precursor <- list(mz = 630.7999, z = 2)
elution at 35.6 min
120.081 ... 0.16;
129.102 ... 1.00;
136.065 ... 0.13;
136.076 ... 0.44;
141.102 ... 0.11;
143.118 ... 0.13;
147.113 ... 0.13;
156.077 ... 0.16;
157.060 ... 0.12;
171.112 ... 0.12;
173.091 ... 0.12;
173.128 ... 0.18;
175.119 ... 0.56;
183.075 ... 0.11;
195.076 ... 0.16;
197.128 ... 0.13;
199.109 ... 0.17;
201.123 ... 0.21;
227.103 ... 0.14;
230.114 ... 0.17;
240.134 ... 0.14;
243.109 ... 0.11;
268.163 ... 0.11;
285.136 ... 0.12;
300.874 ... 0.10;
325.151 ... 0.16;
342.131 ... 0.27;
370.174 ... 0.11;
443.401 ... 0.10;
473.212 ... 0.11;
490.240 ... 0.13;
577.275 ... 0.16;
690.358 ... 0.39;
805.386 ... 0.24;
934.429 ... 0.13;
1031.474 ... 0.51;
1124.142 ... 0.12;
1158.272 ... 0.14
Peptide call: TQPEDLSPSMR
Confidence: very high
Lower-ranked matches: none in contention
Modified residues: none
Molecular formula: C51H85N15O20S
Mass error: +2.9 ppm
Backbone bonds with an ion: 7 of 10
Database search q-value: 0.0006
Order not shown by the fragments: T1-Q2, P8-M10
Interpreted peaks: 175.119 y1, 230.114 b2, 342.131 internal-PED, 473.212 y4-17, 490.240 y4, 577.275 y5, 690.358 y6, 805.386 y7, 934.429 y8, 1031.474 y9

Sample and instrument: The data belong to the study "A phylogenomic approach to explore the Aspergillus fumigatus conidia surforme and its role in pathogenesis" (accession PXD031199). Sample conditions: material: conidial surface peptides (trypsin shaving); medium: potato dextrose agar. enzyme=trypsin. The spectra were recorded on Q Exactive HF.